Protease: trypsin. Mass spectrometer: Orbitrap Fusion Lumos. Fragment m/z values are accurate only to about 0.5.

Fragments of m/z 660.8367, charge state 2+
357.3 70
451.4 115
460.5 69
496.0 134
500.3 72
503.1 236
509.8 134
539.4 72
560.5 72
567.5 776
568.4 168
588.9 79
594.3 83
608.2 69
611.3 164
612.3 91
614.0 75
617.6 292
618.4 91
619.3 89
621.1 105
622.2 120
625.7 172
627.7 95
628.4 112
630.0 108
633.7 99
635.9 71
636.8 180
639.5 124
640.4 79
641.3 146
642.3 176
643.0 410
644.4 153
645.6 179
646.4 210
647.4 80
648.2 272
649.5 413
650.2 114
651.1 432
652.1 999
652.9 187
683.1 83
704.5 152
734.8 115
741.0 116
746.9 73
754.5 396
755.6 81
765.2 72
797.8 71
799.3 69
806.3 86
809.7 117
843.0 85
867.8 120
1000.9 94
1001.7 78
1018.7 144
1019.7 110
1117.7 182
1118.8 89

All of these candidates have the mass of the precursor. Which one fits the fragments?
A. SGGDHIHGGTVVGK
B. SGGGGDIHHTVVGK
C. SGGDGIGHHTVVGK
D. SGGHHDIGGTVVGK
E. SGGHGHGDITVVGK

Option A, SGGDHIHGGTVVGK. Count of matched b and y ions: 12 for A, 9 for B, 9 for C, 9 for D and 8 for E.

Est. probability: 99%
Peaks accounted for: 652.1 prec-H2O^2+, 567.5 b6, 754.5 y8, 617.6 y7, 503.1 y10^2+, 1117.7 b12, 568.4 b6 isotope, 704.5 b7, 1018.7 b11, 867.8 y9, 1019.7 b11 isotope, 618.4 y7 isotope, 1118.8 b12 isotope, 755.6 y8 isotope, 588.9 y12^2+, 539.4 a6, 560.5 y6, 460.5 b10^2+